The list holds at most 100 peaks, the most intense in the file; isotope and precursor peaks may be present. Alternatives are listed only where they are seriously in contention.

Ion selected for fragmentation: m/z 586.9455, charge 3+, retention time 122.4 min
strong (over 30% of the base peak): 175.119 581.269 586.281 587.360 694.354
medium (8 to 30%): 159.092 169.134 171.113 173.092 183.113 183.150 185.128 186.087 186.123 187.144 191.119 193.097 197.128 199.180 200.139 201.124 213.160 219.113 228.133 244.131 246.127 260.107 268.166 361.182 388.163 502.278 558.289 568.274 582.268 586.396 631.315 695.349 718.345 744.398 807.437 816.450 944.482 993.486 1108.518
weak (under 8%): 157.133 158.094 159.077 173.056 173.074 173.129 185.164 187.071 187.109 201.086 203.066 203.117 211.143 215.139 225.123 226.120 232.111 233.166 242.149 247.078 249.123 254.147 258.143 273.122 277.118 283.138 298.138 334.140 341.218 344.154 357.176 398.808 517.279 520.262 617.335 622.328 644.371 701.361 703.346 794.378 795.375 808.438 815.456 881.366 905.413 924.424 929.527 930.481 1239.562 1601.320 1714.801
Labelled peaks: y1-NH3 at 158.094, b2 at 171.113, y1 at 175.119, b3 at 242.149, y2-NH3 at 344.154, y2 at 361.182, b5 at 520.262, y4 at 581.269, y4 13C at 582.268, y5 at 694.354, y6 at 807.437, y6 13C at 808.438, b8 at 881.366, y8 at 993.486, y9 at 1108.518, y10 at 1239.562
Possible identities:
1. AVAFMMDDALLYGE[+57.0215]R - 0.55

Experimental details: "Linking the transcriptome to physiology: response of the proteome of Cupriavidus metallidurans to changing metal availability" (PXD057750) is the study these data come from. Sample: Cupriavidus metallidurans CH34. Digestion enzyme: trypsin. Mass spectrometer: Orbitrap Exploris 480. Fragmentation method: HCD.